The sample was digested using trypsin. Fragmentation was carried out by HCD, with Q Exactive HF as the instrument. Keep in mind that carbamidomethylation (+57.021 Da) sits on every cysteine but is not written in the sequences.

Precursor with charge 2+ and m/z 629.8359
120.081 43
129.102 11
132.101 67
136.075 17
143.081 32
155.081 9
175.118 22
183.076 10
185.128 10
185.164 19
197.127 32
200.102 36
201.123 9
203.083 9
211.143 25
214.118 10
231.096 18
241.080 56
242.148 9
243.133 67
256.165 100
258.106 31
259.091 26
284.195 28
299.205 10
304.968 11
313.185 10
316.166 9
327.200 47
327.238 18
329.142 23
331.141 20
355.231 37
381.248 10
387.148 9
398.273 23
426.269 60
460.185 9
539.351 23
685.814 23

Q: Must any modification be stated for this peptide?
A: Modifications to report: none.

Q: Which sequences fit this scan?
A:
#1 AALVALMAQEEL (99%)

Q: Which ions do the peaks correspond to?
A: 132.101 = y1; 143.081 = b2; 243.133 = y2-H2O; 256.165 = b3; 284.195 = internal ALV; 316.166 = internal ALM; 327.238 = a4; 329.142 = internal AQE; 331.141 = internal MAQ; 355.231 = b4; 387.148 = internal QEE; 398.273 = a5; 426.269 = b5; 460.185 = internal MAQE; 539.351 = b6